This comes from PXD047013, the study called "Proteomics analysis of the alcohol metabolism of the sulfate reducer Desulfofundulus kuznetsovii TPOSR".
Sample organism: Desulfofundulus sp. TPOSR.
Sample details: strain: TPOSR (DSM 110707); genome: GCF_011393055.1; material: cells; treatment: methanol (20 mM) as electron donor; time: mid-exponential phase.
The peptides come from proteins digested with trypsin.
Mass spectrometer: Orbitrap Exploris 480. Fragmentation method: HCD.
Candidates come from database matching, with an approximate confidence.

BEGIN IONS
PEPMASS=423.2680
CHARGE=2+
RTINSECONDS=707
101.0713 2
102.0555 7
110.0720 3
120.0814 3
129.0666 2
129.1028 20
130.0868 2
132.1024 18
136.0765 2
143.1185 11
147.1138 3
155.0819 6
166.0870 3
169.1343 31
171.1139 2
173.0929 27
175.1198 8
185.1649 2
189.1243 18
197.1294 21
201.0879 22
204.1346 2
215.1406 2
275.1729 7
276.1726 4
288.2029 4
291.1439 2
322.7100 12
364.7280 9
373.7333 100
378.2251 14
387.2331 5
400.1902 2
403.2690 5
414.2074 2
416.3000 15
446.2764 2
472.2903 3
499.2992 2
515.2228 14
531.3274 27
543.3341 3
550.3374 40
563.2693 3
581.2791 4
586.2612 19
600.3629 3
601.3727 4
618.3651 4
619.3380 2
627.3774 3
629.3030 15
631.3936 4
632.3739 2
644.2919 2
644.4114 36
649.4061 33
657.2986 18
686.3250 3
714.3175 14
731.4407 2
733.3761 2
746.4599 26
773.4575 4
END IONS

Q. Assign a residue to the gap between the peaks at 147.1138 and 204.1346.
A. They sit 57.0208 apart, and that matches glycine (G) (residue mass 57.0215).

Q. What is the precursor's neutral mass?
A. Multiplying (m/z − 1.00728) by 2 gives a neutral mass of 844.521 Da.

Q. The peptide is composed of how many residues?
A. A total of 8 residues.

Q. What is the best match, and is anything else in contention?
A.
  VPVFKAGK (confidence 99%)

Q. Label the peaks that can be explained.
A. 147.1138 is y1; 204.1346 is y2; 275.1729 is y3; 403.2690 is y4; 550.3374 is y5; 649.4061 is y6; 746.4599 is y7; 373.7333 is y7²⁺; 197.1294 is b2; 129.1028 is y1-H2O; 130.0868 is y1-NH3; 632.3739 is y6-NH3; 169.1343 is a2; 446.2764 is int. VFKA; 472.2903 is int. PVFK; 543.3341 is int. PVFKA; 120.0814 is immonium F

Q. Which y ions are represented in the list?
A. y1, y2, y3, y4, y5, y6 and y7.

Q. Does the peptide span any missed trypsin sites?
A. The enzyme failed to cut after K5, giving a count of 1.